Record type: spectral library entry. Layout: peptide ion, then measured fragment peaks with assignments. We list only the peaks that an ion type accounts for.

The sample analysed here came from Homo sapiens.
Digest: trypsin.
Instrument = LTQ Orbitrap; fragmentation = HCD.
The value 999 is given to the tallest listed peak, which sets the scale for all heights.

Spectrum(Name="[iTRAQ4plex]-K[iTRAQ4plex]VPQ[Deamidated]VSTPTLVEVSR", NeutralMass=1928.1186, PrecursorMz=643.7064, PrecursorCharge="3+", x=[901.515,900.515,803.462,742.472,702.413,589.334,516.374,490.262,488.380,464.788,455.784,421.274,417.306,371.738,361.221,145.108], rel=[215,202,208,332,498,486,437,481,205,237,632,441,214,999,230,652], ion=["y8 isotope","y8","y7","b4","y6","y5","b2","y4","a2","b6²⁺","b6-H2O²⁺","b5²⁺","b1","b4²⁺","y3","intact tag"])
Match probability: 0.90

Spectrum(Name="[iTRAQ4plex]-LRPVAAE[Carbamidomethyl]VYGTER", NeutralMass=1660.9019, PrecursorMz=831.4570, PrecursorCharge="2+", x=[822.943,822.447,752.486,702.867,681.453,664.425,625.291,608.265,519.313,469.779,462.231,445.203,414.293,397.266,386.298,258.191,175.119,158.091,145.109,136.076,112.087], rel=[441,170,279,156,143,153,159,120,175,291,126,180,999,454,195,233,468,239,461,478,317], ion=["prec-NH3²⁺","prec-H2O²⁺","b6","y12²⁺","b5","b5-NH3","y5","y5-NH3","b8²⁺","b7²⁺","y4","y4-NH3","b2","b2-NH3","a2","b1","y1","y1-NH3","intact tag","imm Y","imm R-NH3"])
Match probability: 0.90

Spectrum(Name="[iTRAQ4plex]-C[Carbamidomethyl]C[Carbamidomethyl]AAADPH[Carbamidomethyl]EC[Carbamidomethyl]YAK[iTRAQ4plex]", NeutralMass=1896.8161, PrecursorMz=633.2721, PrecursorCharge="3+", x=[815.311,814.387,796.377,793.307,685.344,678.280,668.317,607.243,581.213,579.247,553.263,544.258,536.206,525.313,508.210,504.737,495.731,465.169,437.174,421.182,362.250,324.130,306.119,305.138,303.111,296.136,292.140,291.213,277.143,264.145,145.107,136.075,110.071], rel=[16,248,65,411,291,105,29,164,15,17,490,53,133,143,39,482,18,115,48,54,212,76,39,63,17,18,999,278,57,45,97,13,41], ion=["internal PH[Carbamidomethyl]EC[Carbamidomethyl]YA","y5","y5-H2O","b6","y4","b5","y4-NH3","b4","internal PH[Carbamidomethyl]EC[Carbamidomethyl]","a4","y7²⁺","y7-H2O²⁺","b3","y3","a3","y6²⁺","y6-H2O²⁺","b2","a2","internal PH[Carbamidomethyl]E","y2","internal H[Carbamidomethyl]E","internal H[Carbamidomethyl]E-H2O","b1","internal C[Carbamidomethyl]AA","internal H[Carbamidomethyl]E-CO","internal PH[Carbamidomethyl]","y1","a1","internal PH[Carbamidomethyl]-CO","intact tag","imm Y","imm H"])
Match probability: 0.90